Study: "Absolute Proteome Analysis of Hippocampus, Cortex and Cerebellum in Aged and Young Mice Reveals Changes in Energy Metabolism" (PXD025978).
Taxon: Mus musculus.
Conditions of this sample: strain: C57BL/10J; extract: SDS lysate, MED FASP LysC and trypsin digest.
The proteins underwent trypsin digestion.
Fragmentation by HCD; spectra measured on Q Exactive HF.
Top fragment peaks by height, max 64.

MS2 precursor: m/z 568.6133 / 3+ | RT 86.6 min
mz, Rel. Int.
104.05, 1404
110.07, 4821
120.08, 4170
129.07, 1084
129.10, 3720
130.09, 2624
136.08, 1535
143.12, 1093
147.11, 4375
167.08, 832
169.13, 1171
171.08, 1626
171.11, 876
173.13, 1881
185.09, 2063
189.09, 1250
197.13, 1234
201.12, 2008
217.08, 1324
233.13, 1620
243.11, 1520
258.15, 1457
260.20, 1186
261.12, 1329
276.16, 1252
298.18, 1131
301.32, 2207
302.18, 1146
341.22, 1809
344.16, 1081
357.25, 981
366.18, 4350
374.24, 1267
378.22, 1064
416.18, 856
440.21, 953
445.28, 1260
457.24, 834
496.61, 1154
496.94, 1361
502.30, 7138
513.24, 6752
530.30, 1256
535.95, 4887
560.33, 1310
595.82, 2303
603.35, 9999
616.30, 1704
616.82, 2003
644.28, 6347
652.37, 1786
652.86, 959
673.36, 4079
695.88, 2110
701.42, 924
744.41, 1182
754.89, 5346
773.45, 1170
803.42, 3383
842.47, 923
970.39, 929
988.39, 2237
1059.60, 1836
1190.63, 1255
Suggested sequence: DIHFMPCSGLTGANIK
Probability correct: 0.50
Alternatives: DIHFMPCSGLTGANLK 0.50
Neutral mass: 1702.818 Da
Fragment annotation for the leading candidate: 603.35 is y6; 502.30 is y5; 513.24 is b4; 644.28 is b5; 110.07 is immonium H; 147.11 is y1; 366.18 is b3; 120.08 is immonium F; 129.10 is y1-H2O; 130.09 is y1-NH3; 988.39 is b9; 201.12 is a2; 243.11 is internal GAN; 258.15 is internal SGL; 104.05 is immonium M; 374.24 is y3; 445.28 is y4; 260.20 is y2; 773.45 is y8; 302.18 is y6++; 143.12 is internal GL-CO; 129.07 is internal GA; 344.16 is internal TGAN; 378.22 is y8-H2O++; 970.39 is b9-H2O; 842.47 is y9-H2O; 171.11 is internal GL; 416.18 is internal HFM